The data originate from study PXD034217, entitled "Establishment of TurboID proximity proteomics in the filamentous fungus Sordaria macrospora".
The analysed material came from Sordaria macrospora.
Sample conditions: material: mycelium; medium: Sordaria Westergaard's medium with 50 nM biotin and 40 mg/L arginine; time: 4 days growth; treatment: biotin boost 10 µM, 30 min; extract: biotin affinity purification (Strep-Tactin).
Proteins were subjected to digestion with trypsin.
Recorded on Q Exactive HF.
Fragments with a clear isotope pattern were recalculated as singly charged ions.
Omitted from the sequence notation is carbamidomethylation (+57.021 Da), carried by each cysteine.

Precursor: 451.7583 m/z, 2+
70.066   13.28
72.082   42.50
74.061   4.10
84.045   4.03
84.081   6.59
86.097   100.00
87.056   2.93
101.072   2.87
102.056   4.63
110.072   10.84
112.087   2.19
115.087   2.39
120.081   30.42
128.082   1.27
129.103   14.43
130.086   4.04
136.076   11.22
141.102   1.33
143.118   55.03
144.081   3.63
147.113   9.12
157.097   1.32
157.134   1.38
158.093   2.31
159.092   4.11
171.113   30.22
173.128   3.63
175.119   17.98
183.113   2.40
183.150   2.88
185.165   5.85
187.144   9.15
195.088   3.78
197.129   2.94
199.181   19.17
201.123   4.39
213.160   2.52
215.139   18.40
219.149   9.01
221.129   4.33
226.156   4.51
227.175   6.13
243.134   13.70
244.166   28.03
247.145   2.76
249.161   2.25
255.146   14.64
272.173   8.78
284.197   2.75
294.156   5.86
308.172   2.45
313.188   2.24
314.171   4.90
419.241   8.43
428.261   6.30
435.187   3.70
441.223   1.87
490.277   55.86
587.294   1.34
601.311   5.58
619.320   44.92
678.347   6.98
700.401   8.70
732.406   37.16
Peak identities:
| m/z | ion |
|---|---|
| 70.066 | Imm-P |
| 72.082 | Imm-V |
| 84.045 | Imm-E-H2O |
| 86.097 | Imm-L/I |
| 102.056 | Imm-E |
| 112.087 | Imm-R-NH3 |
| 120.081 | Imm-F |
| 143.118 | a2+ |
| 158.093 | y1-NH3+ |
| 171.113 | b2+ |
| 175.119 | y1+ |
| 185.165 | int(VI-CO) |
| 213.160 | int(VI) |
| 215.139 | int(IE-CO) |
| 243.134 | int(IE) |
| 255.146 | y2-NH3+ |
| 272.173 | y2+ |
| 284.197 | b3+ |
| 314.171 | int(IEA) |
| 419.241 | y3+ |
| 490.277 | y4+ |
| 601.311 | y5-H2O+ |
| 619.320 | y5+ |
| 732.406 | y6+ |
Candidate: AVIEAFPR - 99%
Formula: C42H67N11O11; Calculated mass: 901.5022 Da; Share of listed intensity explained: 70%; Backbone bonds with an ion: 6 of 7; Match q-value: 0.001; Protein match: TATA-binding protein interacting (TIP20) domain-containing protein (SMACR_07972, A0A8S8ZMD9); Residues: 120-127; Observed mass: 901.502 Da